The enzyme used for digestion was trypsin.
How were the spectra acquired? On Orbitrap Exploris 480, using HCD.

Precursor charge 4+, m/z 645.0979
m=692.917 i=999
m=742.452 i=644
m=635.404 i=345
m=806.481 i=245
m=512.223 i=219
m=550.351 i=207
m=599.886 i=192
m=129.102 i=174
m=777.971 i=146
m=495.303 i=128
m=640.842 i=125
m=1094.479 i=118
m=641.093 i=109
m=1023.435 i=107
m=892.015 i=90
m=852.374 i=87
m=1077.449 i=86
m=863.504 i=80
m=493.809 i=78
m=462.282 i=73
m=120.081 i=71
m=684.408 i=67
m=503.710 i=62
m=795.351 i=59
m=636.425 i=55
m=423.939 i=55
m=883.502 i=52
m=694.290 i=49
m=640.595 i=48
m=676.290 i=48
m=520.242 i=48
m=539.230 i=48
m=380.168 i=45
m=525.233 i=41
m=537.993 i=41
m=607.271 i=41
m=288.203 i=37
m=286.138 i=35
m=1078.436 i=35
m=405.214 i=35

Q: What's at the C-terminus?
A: Arginine (R)

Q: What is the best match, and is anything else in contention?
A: KFEDSSTGNGAVDAVIKAIERITR, high, 99%

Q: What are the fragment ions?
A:
imm. F 120.08
internal-AVD 286.14
b3 405.21
y11+++ 423.94
y12+++ 462.28
y8++ 493.81
y13+++ 495.30
b10-NH3++ 503.71
b10++ 512.22
b4 520.24
y15+++ 537.99
b11-NH3++ 539.23
y9++ 550.35
y10++ 599.89
b5 607.27
y11++ 635.40
prec-H2O++++ 640.60
prec-NH3++++ 640.84
prec-NH3++++ isotope 641.09
b6-H2O 676.29
y12-NH3++ 684.41
y12++ 692.92
y13++ 742.45
y14++ 777.97
b7 795.35
y15++ 806.48
b8 852.37
y16++ 863.50
y17-NH3++ 883.50
y17++ 892.02
b10 1023.44
b11-NH3 1077.45
b11 1094.48

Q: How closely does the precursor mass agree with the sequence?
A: The calculated value is m/z 645.0962, and the resulting error is +2.6 ppm.

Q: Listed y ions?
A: y8, y9, y10, y11, y12, y13, y14, y15, y16 and y17.

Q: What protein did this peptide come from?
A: 2-isopropylmalate synthase (leuA, B2ULC1), residues 419 to 442.

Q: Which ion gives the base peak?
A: Ion y12++ is the peak at m/z 692.917: the last 12 residues (DAVIKAIERITR), charge 2+.